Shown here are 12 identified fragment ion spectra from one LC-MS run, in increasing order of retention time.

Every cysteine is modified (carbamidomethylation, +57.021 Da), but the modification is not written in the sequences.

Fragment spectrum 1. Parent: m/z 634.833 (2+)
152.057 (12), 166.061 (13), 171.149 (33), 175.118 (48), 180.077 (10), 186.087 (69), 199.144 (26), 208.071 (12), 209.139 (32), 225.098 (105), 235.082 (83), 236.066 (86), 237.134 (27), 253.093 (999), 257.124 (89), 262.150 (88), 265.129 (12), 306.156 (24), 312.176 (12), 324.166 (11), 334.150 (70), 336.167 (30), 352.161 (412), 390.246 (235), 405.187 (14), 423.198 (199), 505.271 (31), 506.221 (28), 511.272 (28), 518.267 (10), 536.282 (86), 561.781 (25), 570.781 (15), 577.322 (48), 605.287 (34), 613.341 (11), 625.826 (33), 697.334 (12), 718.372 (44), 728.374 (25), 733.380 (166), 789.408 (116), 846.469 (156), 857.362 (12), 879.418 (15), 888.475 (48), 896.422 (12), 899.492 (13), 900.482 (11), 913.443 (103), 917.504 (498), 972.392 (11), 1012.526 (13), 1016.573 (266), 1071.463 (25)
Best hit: DHVALVEDSRK (confidence 0.99)
Modifications: none; Molecular formula: C53H89N17O19; Calculated mass: 1267.6521 Da; Explained intensity: 76%; Measured neutral mass: 1267.651 Da
Fragment matches:
390.246 → y3
505.271 → y4
733.380 → y6
846.469 → y7
917.504 → y8
1016.573 → y9
577.322 → y10²⁺
253.093 → b2
352.161 → b3
423.198 → b4
536.282 → b5
879.418 → b8
561.781 → b10²⁺
899.492 → y8-H2O
900.482 → y8-NH3
235.082 → b2-H2O
334.150 → b3-H2O
405.187 → b4-H2O
518.267 → b5-H2O
225.098 → a2
324.166 → a3
625.826 → precursor-H2O²⁺
209.139 → int HV-CO
237.134 → int HV

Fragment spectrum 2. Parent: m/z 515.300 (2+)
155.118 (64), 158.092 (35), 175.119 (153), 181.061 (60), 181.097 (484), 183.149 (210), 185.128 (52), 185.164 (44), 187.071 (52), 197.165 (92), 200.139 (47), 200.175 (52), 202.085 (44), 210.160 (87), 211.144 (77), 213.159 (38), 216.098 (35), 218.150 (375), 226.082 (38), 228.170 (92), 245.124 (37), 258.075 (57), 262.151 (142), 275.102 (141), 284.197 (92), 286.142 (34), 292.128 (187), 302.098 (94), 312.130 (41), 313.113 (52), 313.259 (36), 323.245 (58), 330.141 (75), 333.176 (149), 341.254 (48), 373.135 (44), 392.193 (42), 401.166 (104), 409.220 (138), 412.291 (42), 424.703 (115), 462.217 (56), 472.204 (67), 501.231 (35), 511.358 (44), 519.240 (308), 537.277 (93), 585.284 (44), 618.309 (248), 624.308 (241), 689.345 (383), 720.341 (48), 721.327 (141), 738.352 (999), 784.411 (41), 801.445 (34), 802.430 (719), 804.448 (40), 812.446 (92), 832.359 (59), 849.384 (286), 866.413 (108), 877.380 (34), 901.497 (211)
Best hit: KVLAVGEDAK (confidence 0.99)
Modifications: none; Molecular formula: C45H80N12O15; Calculated mass: 1028.5866 Da; Explained intensity: 44%; Measured neutral mass: 1028.585 Da
Fragment matches:
218.150 → y2
333.176 → y3
462.217 → y4
519.240 → y5
618.309 → y6
689.345 → y7
802.430 → y8
901.497 → y9
228.170 → b2
341.254 → b3
412.291 → b4
511.358 → b5
812.446 → b8
200.139 → y2-H2O
501.231 → y5-H2O
784.411 → y8-H2O
210.160 → b2-H2O
211.144 → b2-NH3
323.245 → b3-H2O
200.175 → a2
313.259 → a3
284.197 → int VLA
286.142 → int VGE
302.098 → int GED
373.135 → int GEDA
401.166 → int VGED
Probable second peptide in the scan: YQNSQFSR, 2+, precursor 515.24. Ions: y1 175.119, y2 262.151, b2 292.128, y3 409.220, y4 537.277, y5 624.308, y6 738.352, y7 866.413

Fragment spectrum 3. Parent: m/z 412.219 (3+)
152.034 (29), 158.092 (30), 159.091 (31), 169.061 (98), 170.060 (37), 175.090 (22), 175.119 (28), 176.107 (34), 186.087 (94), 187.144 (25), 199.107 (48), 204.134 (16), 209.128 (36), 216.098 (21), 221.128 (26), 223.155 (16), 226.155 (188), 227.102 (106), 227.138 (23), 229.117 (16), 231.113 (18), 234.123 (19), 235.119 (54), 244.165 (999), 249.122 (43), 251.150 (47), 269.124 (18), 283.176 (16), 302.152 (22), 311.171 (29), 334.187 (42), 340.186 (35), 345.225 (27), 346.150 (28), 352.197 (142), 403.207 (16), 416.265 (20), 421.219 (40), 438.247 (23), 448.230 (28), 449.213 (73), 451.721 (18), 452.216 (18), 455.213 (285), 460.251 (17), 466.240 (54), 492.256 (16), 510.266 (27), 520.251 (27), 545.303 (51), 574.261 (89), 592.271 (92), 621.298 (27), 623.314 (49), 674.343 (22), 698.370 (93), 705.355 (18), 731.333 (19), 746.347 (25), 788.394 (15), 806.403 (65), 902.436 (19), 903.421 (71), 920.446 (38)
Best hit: ANTLHPELDPK (confidence 0.90)
Modifications: none; Molecular formula: C54H87N15O18; Calculated mass: 1233.6354 Da; Explained intensity: 56%; Measured neutral mass: 1233.635 Da
Fragment matches:
244.165 → y2
698.370 → y6
186.087 → b2
226.155 → y2-H2O
227.138 → y2-NH3
466.240 → y8-NH3²⁺
169.061 → b2-NH3
269.124 → b3-H2O
520.251 → b5-NH3
746.347 → b7-NH3
158.092 → a2
334.187 → int TLH-H2O
340.186 → int PEL
352.197 → int TLH
455.213 → int PELD

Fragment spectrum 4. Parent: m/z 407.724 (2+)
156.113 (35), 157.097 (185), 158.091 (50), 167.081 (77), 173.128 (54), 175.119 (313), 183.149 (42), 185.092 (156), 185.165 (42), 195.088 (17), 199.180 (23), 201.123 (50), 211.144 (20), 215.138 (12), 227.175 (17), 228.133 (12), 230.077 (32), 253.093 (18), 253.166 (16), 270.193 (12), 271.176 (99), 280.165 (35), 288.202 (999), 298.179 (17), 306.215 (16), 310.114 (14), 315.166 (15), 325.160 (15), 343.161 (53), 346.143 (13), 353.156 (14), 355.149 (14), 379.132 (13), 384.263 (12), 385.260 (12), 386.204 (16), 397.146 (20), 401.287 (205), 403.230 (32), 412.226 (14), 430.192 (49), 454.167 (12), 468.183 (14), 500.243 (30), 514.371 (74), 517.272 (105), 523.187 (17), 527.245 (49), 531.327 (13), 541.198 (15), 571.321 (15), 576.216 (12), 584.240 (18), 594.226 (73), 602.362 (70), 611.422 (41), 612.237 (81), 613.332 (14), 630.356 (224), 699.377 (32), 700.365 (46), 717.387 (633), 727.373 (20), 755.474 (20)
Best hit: PSLNDIR (confidence 0.99)
Modifications: none; Molecular formula: C34H59N11O12; Calculated mass: 813.4345 Da; Explained intensity: 76%; Measured neutral mass: 813.433 Da
Fragment matches:
175.119 → y1
288.202 → y2
403.230 → y3
517.272 → y4
630.356 → y5
717.387 → y6
185.092 → b2
298.179 → b3
527.245 → b5
158.091 → y1-NH3
270.193 → y2-H2O
271.176 → y2-NH3
386.204 → y3-NH3
500.243 → y4-NH3
613.332 → y5-NH3
699.377 → y6-H2O
700.365 → y6-NH3
167.081 → b2-H2O
280.165 → b3-H2O
157.097 → a2
173.128 → int SL-CO
201.123 → int SL
228.133 → int LN
230.077 → int ND
315.166 → int SLN
343.161 → int LND
430.192 → int SLND
Probable second peptide in the scan: ASGHDGSPIILR, 3+, precursor 408.22. Ions: b4 353.156, y3 401.287, b5 468.183, y4 514.371, y5 611.422, b7 612.237, y7 755.474

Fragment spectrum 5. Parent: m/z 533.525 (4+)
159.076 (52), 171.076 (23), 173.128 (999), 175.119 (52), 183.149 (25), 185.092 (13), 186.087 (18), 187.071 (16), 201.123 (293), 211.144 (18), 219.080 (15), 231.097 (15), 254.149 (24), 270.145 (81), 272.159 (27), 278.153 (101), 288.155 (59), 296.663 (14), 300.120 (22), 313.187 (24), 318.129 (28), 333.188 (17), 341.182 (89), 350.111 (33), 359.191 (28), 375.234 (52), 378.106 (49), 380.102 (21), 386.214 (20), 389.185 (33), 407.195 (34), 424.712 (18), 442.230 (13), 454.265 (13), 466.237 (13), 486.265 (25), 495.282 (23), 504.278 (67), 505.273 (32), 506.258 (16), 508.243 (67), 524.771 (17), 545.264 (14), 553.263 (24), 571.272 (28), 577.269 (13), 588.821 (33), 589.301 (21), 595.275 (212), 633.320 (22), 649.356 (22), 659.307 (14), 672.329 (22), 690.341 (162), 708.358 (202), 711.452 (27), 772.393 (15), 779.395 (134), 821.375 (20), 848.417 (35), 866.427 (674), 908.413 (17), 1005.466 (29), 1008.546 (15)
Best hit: LKSTYTDALQTHINPDTGR (confidence 0.90)
Modifications: none; Molecular formula: C91H147N27O32; Calculated mass: 2130.0705 Da; Explained intensity: 3%; Measured neutral mass: 2130.071 Da
Fragment matches:
175.119 → y1
333.188 → y3
545.264 → y5
659.307 → y6
772.393 → y7

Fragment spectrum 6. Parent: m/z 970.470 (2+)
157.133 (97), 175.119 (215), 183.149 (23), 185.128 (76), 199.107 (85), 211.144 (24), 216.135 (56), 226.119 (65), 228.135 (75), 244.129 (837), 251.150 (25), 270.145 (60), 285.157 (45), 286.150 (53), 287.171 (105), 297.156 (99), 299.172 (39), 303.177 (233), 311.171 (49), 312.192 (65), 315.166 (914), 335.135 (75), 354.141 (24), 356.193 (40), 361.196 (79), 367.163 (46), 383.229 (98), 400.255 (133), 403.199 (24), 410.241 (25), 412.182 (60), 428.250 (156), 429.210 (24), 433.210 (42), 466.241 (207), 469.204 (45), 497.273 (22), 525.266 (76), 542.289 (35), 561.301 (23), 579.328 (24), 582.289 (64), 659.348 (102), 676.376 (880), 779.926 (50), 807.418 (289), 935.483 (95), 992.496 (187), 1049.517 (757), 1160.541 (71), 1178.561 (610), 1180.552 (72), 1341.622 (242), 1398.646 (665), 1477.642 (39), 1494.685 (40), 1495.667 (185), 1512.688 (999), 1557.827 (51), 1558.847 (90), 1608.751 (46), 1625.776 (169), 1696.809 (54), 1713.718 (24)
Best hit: SGVAINGYEGGQMPLYQR (confidence 0.99)
Modifications: none; Molecular formula: C84H130N24O27S; Calculated mass: 1938.9258 Da; Explained intensity: 89%; Measured neutral mass: 1938.925 Da
Fragment matches:
175.119 → y1
303.177 → y2
466.241 → y3
579.328 → y4
676.376 → y5
807.418 → y6
935.483 → y7
992.496 → y8
1049.517 → y9
525.266 → y9²⁺
1178.561 → y10
1341.622 → y11
1398.646 → y12
1512.688 → y13
1625.776 → y14
1696.809 → y15
244.129 → b3
315.166 → b4
428.250 → b5
542.289 → b6
286.150 → y2-NH3
659.348 → y5-NH3
1160.541 → y10-H2O
1494.685 → y13-H2O
1495.667 → y13-NH3
1608.751 → y14-NH3
226.119 → b3-H2O
297.156 → b4-H2O
410.241 → b5-H2O
582.289 → b7-NH3
216.135 → a3
287.171 → a4
400.255 → a5
157.133 → int AI-CO
183.149 → int PL-CO
185.128 → int AI
211.144 → int PL
228.135 → int IN
285.157 → int ING
299.172 → int AIN
335.135 → int NGY
356.193 → int AING

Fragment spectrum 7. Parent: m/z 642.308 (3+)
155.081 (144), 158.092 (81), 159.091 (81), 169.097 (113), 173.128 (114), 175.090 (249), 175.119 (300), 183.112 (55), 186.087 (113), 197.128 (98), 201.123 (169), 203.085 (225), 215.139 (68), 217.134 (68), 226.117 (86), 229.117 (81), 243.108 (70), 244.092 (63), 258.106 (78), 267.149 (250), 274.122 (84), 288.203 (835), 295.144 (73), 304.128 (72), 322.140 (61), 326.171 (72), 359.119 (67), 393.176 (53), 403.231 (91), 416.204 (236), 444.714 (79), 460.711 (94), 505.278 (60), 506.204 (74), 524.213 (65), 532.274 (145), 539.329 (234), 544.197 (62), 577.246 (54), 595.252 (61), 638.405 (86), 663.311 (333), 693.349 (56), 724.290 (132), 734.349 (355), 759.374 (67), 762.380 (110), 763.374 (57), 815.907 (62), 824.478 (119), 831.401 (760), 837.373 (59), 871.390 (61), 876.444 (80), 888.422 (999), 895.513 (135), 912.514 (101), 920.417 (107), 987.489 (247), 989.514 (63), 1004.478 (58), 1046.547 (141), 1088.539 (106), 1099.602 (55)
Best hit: MAASYAELTVGPAMEDLR (confidence 0.95)
Modifications: none; Molecular formula: C82H133N21O28S2; Calculated mass: 1923.9070 Da; Explained intensity: 73%; Measured neutral mass: 1923.902 Da
Fragment matches:
175.119 → y1
288.203 → y2
403.231 → y3
532.274 → y4
663.311 → y5
734.349 → y6
831.401 → y7
416.204 → y7²⁺
888.422 → y8
444.714 → y8²⁺
987.489 → y9
1088.539 → y10
203.085 → b2
274.122 → b3
524.213 → b5
595.252 → b6
724.290 → b7
837.373 → b8
158.092 → y1-NH3
871.390 → y8-NH3
506.204 → b5-H2O
577.246 → b6-H2O
920.417 → b9-H2O
175.090 → a2
155.081 → int GP
169.097 → int PA
173.128 → int TV-CO
183.112 → int TV-H2O
197.128 → int LT-H2O
201.123 → int TV
215.139 → int LT
226.117 → int GPA
229.117 → int DL
304.128 → int ASY-H2O
322.140 → int ASY
393.176 → int AASY

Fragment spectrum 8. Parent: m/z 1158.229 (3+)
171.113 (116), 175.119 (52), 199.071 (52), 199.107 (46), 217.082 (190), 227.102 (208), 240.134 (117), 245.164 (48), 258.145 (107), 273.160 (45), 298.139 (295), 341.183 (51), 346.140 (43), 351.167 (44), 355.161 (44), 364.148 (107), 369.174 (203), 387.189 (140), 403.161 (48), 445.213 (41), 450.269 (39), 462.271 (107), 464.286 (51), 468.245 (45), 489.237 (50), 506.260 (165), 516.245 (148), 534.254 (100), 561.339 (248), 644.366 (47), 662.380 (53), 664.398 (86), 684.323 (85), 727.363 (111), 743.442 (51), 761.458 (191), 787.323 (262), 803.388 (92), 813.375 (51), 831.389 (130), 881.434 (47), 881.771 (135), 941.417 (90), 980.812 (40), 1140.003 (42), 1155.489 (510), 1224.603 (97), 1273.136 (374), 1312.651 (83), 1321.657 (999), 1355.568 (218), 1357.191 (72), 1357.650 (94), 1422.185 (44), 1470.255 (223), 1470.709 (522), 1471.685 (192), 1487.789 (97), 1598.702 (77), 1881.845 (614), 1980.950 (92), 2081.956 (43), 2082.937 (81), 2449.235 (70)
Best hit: GLSEFPEAPPPGLVTVPSVKDAEPGVDTMCGYR (confidence 0.99)
Modifications: only the fixed ones; Molecular formula: C153H238N38O50S2; Calculated mass: 3471.6690 Da; Explained intensity: 70%; Measured neutral mass: 3471.665 Da
Fragment matches:
175.119 → y1
787.323 → y6
1155.489 → y10
1355.568 → y12
1598.702 → y14
1881.845 → y17
941.417 → y17²⁺
1980.950 → y18
2081.956 → y19
1224.603 → y23²⁺
1273.136 → y24²⁺
1321.657 → y25²⁺
1357.191 → y26²⁺
171.113 → b2
258.145 → b3
387.189 → b4
534.254 → b5
831.389 → b8
1312.651 → y25-H2O²⁺
240.134 → b3-H2O
369.174 → b4-H2O
516.245 → b5-H2O
813.375 → b8-H2O
506.260 → a5
199.071 → int SE-H2O
199.107 → int PE-CO
217.082 → int SE
227.102 → int PE
298.139 → int PEA
346.140 → int SEF-H2O
355.161 → int AEPG
364.148 → int SEF
462.271 → int PPPGL
464.286 → int PPGLV
561.339 → int PPPGLV

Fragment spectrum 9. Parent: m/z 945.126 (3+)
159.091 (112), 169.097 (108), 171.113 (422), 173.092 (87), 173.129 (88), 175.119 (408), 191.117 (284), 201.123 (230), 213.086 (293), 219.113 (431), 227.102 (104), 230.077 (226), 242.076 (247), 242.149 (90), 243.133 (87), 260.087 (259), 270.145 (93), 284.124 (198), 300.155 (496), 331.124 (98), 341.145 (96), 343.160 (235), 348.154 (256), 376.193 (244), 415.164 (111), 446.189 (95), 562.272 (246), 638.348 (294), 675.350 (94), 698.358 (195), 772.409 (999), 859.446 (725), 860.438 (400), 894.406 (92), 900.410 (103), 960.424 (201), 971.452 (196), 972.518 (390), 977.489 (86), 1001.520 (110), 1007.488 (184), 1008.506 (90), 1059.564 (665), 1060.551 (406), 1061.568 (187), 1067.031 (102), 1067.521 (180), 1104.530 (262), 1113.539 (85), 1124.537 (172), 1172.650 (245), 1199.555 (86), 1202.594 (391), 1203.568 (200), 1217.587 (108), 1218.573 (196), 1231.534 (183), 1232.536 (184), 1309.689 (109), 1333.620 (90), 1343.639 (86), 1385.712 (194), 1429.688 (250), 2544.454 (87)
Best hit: LGEMGVDVRDMQTNDLSLSPLWSNR (confidence 0.99)
Modifications: none; Molecular formula: C119H193N35O41S2; Calculated mass: 2832.3535 Da; Explained intensity: 39%; Measured neutral mass: 2832.356 Da
Fragment matches:
175.119 → y1
376.193 → y3
562.272 → y4
675.350 → y5
772.409 → y6
859.446 → y7
972.518 → y8
1059.564 → y9
1172.650 → y10
171.113 → b2
300.155 → b3
1203.568 → b11
331.124 → int TND
343.160 → int NDL
159.091 → immonium W

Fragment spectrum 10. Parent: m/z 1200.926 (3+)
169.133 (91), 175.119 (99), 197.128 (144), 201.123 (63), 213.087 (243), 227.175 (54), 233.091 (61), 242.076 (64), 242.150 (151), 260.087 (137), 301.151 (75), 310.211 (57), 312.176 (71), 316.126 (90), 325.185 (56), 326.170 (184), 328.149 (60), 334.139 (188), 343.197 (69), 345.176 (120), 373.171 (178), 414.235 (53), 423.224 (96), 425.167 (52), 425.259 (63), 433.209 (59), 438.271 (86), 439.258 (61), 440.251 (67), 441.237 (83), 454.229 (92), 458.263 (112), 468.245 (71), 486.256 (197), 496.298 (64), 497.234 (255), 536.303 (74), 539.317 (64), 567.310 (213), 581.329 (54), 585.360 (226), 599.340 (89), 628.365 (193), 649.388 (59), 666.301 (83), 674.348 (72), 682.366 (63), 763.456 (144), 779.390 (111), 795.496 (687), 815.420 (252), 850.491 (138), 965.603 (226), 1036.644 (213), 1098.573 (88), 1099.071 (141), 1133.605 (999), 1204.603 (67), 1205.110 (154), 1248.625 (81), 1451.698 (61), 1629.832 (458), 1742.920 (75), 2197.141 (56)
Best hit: GSDLLLTSQYDPDPDLQLPGGGIDPGESPVAALHR (confidence 0.90)
Modifications: none; Molecular formula: C157H246N42O55; Calculated mass: 3599.7744 Da; Explained intensity: 62%; Measured neutral mass: 3599.756 Da
Fragment matches:
175.119 → y1
312.176 → y2
425.259 → y3
496.298 → y4
763.456 → y7
850.491 → y8
1133.605 → y11
567.310 → y11²⁺
1248.625 → y12
1629.832 → y17
815.420 → y17²⁺
1742.920 → y18
1098.573 → y22²⁺
1204.603 → y24²⁺
260.087 → b3
373.171 → b4
486.256 → b5
599.340 → b6
242.076 → b3-H2O
468.245 → b5-H2O
581.329 → b6-H2O
345.176 → a4
458.263 → a5
169.133 → int PV-CO
197.128 → int PV
213.087 → int DP
227.175 → int LL
242.150 → int LQ
325.185 → int LPGG
326.170 → int PDL
425.167 → int DPDP
454.229 → int PDLQ
497.234 → int PGGGID
1099.071 → y22²⁺+i
1205.110 → y24²⁺+i

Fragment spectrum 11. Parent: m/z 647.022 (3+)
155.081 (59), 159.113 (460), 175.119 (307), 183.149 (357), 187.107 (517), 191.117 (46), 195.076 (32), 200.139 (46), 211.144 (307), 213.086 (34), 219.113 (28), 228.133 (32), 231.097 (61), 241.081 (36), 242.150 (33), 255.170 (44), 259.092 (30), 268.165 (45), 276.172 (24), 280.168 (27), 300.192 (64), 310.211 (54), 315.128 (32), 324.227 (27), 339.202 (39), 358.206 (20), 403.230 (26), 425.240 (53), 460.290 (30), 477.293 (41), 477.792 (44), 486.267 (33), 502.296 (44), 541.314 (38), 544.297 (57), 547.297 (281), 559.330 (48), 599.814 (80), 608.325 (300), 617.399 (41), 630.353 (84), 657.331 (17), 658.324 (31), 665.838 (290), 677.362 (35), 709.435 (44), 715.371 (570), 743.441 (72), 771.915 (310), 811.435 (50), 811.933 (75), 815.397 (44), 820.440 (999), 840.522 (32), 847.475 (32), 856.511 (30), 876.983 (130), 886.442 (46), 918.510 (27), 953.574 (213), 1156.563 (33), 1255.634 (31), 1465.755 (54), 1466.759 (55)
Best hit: SVLPLVDQALASADRLDR (confidence 0.99)
Modifications: none; Molecular formula: C83H143N25O28; Calculated mass: 1938.0534 Da; Explained intensity: 77%; Measured neutral mass: 1938.044 Da
Fragment matches:
175.119 → y1
403.230 → y3
559.330 → y4
280.168 → y4²⁺
544.297 → y10²⁺
608.325 → y11²⁺
665.838 → y12²⁺
715.371 → y13²⁺
771.915 → y14²⁺
820.440 → y15²⁺
547.297 → y15³⁺
876.983 → y16²⁺
187.107 → b2
300.192 → b3
541.314 → y4-H2O
657.331 → y5-NH3
815.397 → y7-NH3
886.442 → y8-NH3
599.814 → y11-NH3²⁺
811.435 → y15-H2O²⁺
811.933 → y15-NH3²⁺
159.113 → a2
183.149 → int LP-CO
211.144 → int LP
310.211 → int VLP
315.128 → int DQA
324.227 → int LPL
425.240 → int PLVD

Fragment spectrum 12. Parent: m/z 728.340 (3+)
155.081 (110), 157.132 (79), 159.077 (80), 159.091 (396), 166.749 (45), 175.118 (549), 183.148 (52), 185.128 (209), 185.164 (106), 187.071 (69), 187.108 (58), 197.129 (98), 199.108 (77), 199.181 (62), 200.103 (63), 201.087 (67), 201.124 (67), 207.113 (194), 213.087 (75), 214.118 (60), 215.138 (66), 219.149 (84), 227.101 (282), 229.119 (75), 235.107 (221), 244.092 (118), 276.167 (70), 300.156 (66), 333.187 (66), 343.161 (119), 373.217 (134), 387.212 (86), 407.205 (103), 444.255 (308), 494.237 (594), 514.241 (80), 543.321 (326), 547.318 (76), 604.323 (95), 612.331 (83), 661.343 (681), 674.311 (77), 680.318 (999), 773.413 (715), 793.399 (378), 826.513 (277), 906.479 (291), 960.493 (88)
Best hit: AYVGADQAADDAELLWSMTR (confidence 0.90)
Modifications: none; Molecular formula: C94H143N25O33S; Calculated mass: 2182.0001 Da; Explained intensity: 48%; Measured neutral mass: 2181.998 Da
Fragment matches:
175.118 → y1
276.167 → y2
407.205 → y3
494.237 → y4
680.318 → y5
793.399 → y6
906.479 → y7
235.107 → b2
207.113 → a2
159.077 → int AD-CO
187.071 → int AD
200.103 → int QA
201.087 → int AE
244.092 → int DQ
343.161 → int VGAD
159.091 → immonium W
Probable second peptide in the scan: LALGEGAIEIVNEVPETLSAR, 3+, precursor 727.73. Ions: b2 185.128, y3 333.187, y5 547.318, b7 612.331, y7 773.413

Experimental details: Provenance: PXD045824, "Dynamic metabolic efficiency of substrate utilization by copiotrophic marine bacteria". Species in the dataset: Alteromonas macleodii and Ruegeria pomeroyi DSS-3. Experimental condition: strain: DSS-3; material: cells; medium: acetate. Digestion enzyme: trypsin. What were the spectra measured on? Orbitrap Fusion.